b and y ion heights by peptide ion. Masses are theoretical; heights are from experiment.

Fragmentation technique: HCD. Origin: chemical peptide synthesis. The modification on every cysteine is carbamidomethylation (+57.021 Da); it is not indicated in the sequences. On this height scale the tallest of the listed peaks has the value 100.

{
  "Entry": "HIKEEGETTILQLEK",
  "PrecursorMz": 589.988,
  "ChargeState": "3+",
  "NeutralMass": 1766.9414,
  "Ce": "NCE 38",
  "mz_values": [147.113, 251.150, 254.648, 259.153, 276.155, 319.169, 347.680, 379.245, 389.239, 412.201, 462.725, 508.288, 513.249, 517.298, 569.791, 630.382, 637.330, 694.352, 695.359, 743.466, 823.394, 844.514, 924.442, 945.562, 1025.490],
  "intensity_values": [70.6, 91.1, 2.3, 2.5, 43.9, 7.9, 8.9, 7.3, 67.7, 14.1, 18.0, 6.8, 8.2, 41.5, 4.2, 100.0, 14.8, 12.7, 2.7, 48.5, 23.7, 31.2, 2.9, 17.8, 10.7],
  "label": ["y1", "b2", "b4^2", "y4^2", "y2", "b5^2", "b6^2", "b3", "y3", "b7^2", "b8^2", "b4", "b9^2", "y4", "b10^2", "y5", "b5", "b6", "y12^2", "y6", "b7", "y7", "b8", "y8", "b9"]
}

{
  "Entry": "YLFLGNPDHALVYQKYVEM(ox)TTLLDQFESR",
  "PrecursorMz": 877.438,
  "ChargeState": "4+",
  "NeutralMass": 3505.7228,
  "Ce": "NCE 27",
  "mz_values": [175.119, 262.151, 277.155, 391.194, 424.223, 447.719, 504.261, 537.307, 538.262, 666.321, 670.854, 708.372, 781.348, 800.396, 816.414, 871.773, 894.432, 933.793, 938.461, 990.815, 1002.491, 1007.516, 1011.528, 1028.510, 1077.532, 1108.563, 1209.611, 1241.631, 1250.615, 1485.719],
  "intensity_values": [13.9, 14.0, 100.0, 13.3, 45.7, 6.3, 4.9, 6.3, 18.8, 28.3, 4.9, 4.3, 76.8, 4.4, 7.0, 20.7, 64.0, 6.9, 11.0, 24.9, 6.9, 35.2, 8.6, 29.1, 83.0, 10.3, 14.6, 9.6, 10.3, 5.5],
  "label": ["y1", "y2", "b2", "y3", "b3", "y7^2", "y8^2", "b4", "y4", "y5", "b12^2", "b6", "y6", "b20^3", "b14^2", "b22^3", "y7", "y23^3", "y15^2", "y25^3", "y16^2", "y8", "b17^2", "y26^3", "y27^3", "y9", "y10", "b11", "b21^2", "y25^2"]
}

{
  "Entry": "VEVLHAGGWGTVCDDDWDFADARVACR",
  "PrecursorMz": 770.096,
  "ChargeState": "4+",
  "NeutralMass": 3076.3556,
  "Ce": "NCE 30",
  "mz_values": [175.119, 229.118, 328.187, 335.150, 366.700, 406.187, 424.214, 459.732, 475.248, 503.759, 505.255, 533.267, 554.283, 578.330, 590.780, 624.586, 649.367, 657.609, 683.820, 683.832, 706.388, 732.393, 741.333, 741.346, 763.410, 798.847, 798.859, 856.360, 856.373, 879.705, 891.399, 936.375, 949.489, 985.910, 993.436, 1006.510, 1036.433, 1064.944, 1107.558, 1206.627],
  "intensity_values": [6.4, 21.8, 6.5, 0.6, 25.6, 1.3, 0.8, 3.2, 0.9, 3.4, 3.3, 33.7, 6.1, 7.5, 15.4, 11.5, 8.9, 1.3, 40.4, 40.4, 5.0, 12.1, 22.6, 22.6, 10.4, 34.4, 34.4, 47.6, 47.6, 2.3, 3.2, 100.0, 13.2, 16.7, 1.3, 13.6, 3.5, 4.1, 15.3, 5.2],
  "label": ["y1", "b2", "b3", "y2", "y6^2", "y3", "y7^2", "y8^2", "b9^2", "b10^2", "y4", "y9^2", "b11^2", "b5", "y10^2", "y15^3", "b6", "y16^3", "y11^2", "b13^2", "b7", "y6", "y12^2", "b14^2", "b8", "y13^2", "b15^2", "y14^2", "b16^2", "y23^3", "b24^3", "y15^2", "b9", "y16^2", "y26^3", "b10", "y17^2", "y18^2", "b11", "b12"]
}

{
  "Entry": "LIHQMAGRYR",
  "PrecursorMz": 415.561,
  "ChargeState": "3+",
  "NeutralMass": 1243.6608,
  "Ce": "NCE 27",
  "mz_values": [175.119, 227.175, 311.675, 312.170, 338.182, 364.234, 377.195, 441.224, 509.754, 566.296, 622.342, 753.382, 881.441],
  "intensity_values": [4.8, 2.7, 0.9, 0.5, 0.7, 3.0, 7.1, 30.9, 100.0, 17.6, 0.8, 2.8, 1.4],
  "label": ["y1", "b2", "y5^2", "b5^2", "y2", "b3", "y6^2", "y7^2", "y8^2", "y9^2", "y5", "y6", "y7"]
}

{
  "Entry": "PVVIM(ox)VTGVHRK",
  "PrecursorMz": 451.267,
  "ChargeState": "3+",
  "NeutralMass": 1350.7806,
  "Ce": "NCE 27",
  "mz_values": [147.113, 197.128, 220.640, 270.174, 296.197, 298.685, 303.214, 349.209, 398.743, 409.281, 440.273, 472.261, 528.803, 539.341, 556.316, 578.337, 596.363, 627.871, 655.385, 697.410, 796.479, 813.454, 943.514],
  "intensity_values": [5.5, 34.8, 3.3, 2.2, 10.4, 4.6, 3.6, 8.7, 3.0, 6.6, 15.5, 16.2, 30.4, 3.0, 11.9, 100.0, 31.6, 34.4, 3.8, 15.3, 6.3, 0.9, 2.5],
  "label": ["y1", "b2", "y3^2", "y4^2", "b3", "y5^2", "y2", "y6^2", "y7^2", "b4", "y3", "y8^2", "y9^2", "y4", "b5", "y10^2", "y5", "y11^2", "b6", "y6", "y7", "b8", "y8"]
}

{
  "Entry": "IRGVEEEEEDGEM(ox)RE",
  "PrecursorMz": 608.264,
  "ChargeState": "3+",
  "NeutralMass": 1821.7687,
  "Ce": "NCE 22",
  "mz_values": [148.060, 226.102, 270.192, 278.166, 290.623, 304.162, 319.134, 327.214, 342.687, 376.648, 407.209, 426.282, 441.169, 451.197, 471.730, 505.690, 536.251, 555.325, 570.211, 580.240, 593.765, 622.276, 634.733, 637.261, 684.367, 686.797, 699.254, 752.288, 760.315, 813.410, 838.365, 881.331, 942.453, 1010.373, 1071.495, 1139.416, 1186.522, 1243.544],
  "intensity_values": [10.3, 0.5, 7.9, 3.0, 3.6, 19.8, 21.2, 0.9, 13.6, 47.5, 46.8, 21.4, 33.0, 40.4, 85.1, 20.8, 67.7, 37.4, 7.1, 21.4, 76.5, 13.3, 3.2, 94.0, 48.5, 12.1, 1.7, 100.0, 4.9, 62.7, 9.8, 49.9, 47.0, 16.4, 15.2, 2.2, 5.3, 1.8],
  "label": ["y1", "y3^2", "b2", "b5^2", "y4^2", "y2", "y5^2", "b3", "b6^2", "y6^2", "b7^2", "b4", "y7^2", "y3", "b8^2", "y8^2", "b9^2", "b5", "y9^2", "y4", "b10^2", "b11^2", "y10^2", "y5", "b6", "b12^2", "y11^2", "y6", "b13^2", "b7", "b14^2", "y7", "b8", "y8", "b9", "y9", "b10", "b11"]
}

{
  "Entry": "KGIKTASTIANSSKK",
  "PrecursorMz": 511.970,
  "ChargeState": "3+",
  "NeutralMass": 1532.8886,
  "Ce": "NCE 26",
  "mz_values": [147.113, 186.124, 275.208, 282.161, 299.208, 300.197, 317.680, 343.713, 362.240, 374.222, 394.237, 424.745, 427.303, 449.272, 450.779, 468.261, 486.298, 503.780, 528.350, 543.319, 554.304, 563.315, 586.835, 599.388, 618.351, 630.351, 634.352, 674.893, 686.420, 694.399, 703.404, 747.436, 787.467, 848.484, 900.551, 935.516, 971.588, 1006.553, 1107.600, 1259.695],
  "intensity_values": [14.9, 1.3, 3.0, 4.7, 9.0, 3.3, 17.9, 3.4, 5.4, 19.1, 14.3, 10.1, 5.1, 13.7, 26.1, 8.2, 10.9, 2.5, 1.6, 4.5, 6.3, 45.5, 2.9, 5.6, 9.8, 3.1, 100.0, 4.3, 7.3, 18.5, 77.0, 19.7, 17.3, 6.3, 5.4, 3.6, 2.6, 1.7, 1.8, 1.3],
  "label": ["y1", "b2", "y2", "y5^2", "b3", "b6^2", "y6^2", "b7^2", "y3", "y7^2", "b8^2", "y8^2", "b4", "y4", "b9^2", "y9^2", "b10^2", "y10^2", "b5", "b11^2", "y11^2", "y5", "b12^2", "b6", "y12^2", "b13^2", "y6", "y13^2", "b7", "b14^2", "y14^2", "y7", "b8", "y8", "b9", "y9", "b10", "y10", "y11", "b13"]
}

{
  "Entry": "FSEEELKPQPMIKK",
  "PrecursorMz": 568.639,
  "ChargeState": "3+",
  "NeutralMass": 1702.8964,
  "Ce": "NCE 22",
  "mz_values": [147.113, 235.108, 275.208, 308.696, 364.150, 421.252, 480.737, 485.299, 493.193, 541.841, 544.767, 606.363, 616.385, 622.235, 670.884, 715.355, 735.405, 778.921, 841.496, 863.415, 960.467, 1088.526],
  "intensity_values": [7.8, 40.3, 1.6, 1.3, 5.4, 14.2, 1.8, 10.7, 5.9, 19.3, 3.1, 25.2, 7.5, 5.2, 47.1, 2.0, 100.0, 75.2, 6.7, 1.5, 7.8, 0.9],
  "label": ["y1", "b2", "y2", "y5^2", "b3", "y7^2", "b8^2", "y8^2", "b4", "y9^2", "b9^2", "y10^2", "y5", "b5", "y11^2", "b12^2", "y12^2", "y13^2", "y7", "b7", "b8", "b9"]
}

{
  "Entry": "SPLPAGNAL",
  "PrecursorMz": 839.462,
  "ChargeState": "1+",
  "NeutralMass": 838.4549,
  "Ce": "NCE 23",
  "mz_values": [185.092, 298.176, 395.229, 466.266, 523.287, 542.293, 637.330, 655.377, 708.367, 752.430],
  "intensity_values": [0.9, 1.8, 1.9, 8.9, 6.0, 100.0, 9.6, 15.7, 21.1, 1.6],
  "label": ["b2", "b3", "b4", "b5", "b6", "y6", "b7", "y7", "b8", "y8"]
}

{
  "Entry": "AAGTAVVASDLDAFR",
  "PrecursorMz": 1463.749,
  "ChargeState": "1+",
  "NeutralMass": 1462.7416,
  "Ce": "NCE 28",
  "mz_values": [175.119, 322.187, 393.224, 508.251, 570.325, 621.336, 641.362, 736.362, 1071.532, 1163.605, 1289.637, 1321.675],
  "intensity_values": [11.7, 5.0, 100.0, 6.6, 4.3, 69.4, 3.0, 4.0, 3.8, 2.8, 2.6, 7.1],
  "label": ["y1", "y2", "y3", "y4", "b7", "y5", "b8", "y6", "b12", "y11", "b14", "y13"]
}

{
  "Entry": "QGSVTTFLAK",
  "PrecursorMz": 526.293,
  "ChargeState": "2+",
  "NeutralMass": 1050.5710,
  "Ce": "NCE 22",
  "mz_values": [147.113, 186.087, 218.150, 273.119, 331.234, 340.703, 372.188, 390.237, 433.753, 462.263, 473.235, 478.302, 574.283, 579.350, 680.398, 721.352, 779.466, 834.436, 866.498, 905.473, 923.520],
  "intensity_values": [15.5, 11.7, 23.0, 6.8, 12.4, 1.3, 3.3, 5.0, 4.3, 0.5, 0.6, 18.4, 0.5, 56.3, 100.0, 0.5, 11.8, 0.6, 14.2, 1.0, 7.8],
  "label": ["y1", "b2", "y2", "b3", "y3", "y6^2", "b4", "y7^2", "y8^2", "y9^2", "b5", "y4", "b6", "y5", "y6", "b7", "y7", "b8", "y8", "b9", "y9"]
}